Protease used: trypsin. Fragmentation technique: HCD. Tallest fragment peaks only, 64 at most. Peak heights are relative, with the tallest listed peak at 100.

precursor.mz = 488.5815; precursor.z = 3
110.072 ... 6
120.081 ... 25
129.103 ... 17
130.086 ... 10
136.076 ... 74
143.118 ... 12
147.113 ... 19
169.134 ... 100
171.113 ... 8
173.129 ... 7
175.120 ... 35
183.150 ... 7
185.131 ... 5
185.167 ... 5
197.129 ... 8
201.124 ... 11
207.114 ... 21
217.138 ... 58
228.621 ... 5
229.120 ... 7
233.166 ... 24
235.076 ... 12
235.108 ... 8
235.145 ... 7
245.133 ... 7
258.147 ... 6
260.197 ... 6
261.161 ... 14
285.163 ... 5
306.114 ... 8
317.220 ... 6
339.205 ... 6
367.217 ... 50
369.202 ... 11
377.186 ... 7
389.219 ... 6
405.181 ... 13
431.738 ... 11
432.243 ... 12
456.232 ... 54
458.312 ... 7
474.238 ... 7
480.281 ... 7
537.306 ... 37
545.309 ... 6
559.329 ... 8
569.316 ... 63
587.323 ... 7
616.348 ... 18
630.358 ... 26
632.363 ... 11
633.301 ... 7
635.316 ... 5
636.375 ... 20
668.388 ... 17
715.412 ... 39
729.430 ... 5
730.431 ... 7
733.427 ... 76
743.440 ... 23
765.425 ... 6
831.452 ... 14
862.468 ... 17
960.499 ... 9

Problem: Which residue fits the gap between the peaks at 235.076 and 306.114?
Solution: Delta = 71.038; match: alanine (A) (residue mass 71.037).

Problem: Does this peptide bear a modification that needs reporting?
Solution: Yes, as follows: oxidation on M1.

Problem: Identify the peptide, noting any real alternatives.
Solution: M(ox)SAVVEYVLSGHR
Match confidence: secure
Other candidates: none

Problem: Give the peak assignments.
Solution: 110.072 -> H immonium, 136.076 -> Y immonium, 175.120 -> y1, 228.621 -> y4 2+, 235.076 -> b2, 258.147 -> int(SAV), 285.163 -> y5 2+, 306.114 -> b3, 369.202 -> y3, 377.186 -> a4, 405.181 -> b4, 456.232 -> y4, 569.316 -> y5, 633.301 -> b6, 668.388 -> y6, 831.452 -> y7, 960.499 -> y8
Probable co-eluting peptide: LMPVGYGIK/2 at m/z 489.27, with 147.113 -> y1, 245.133 -> b2, 260.197 -> y2, 317.220 -> y3, 480.281 -> y4, 537.306 -> y5, 636.375 -> y6, 733.427 -> y7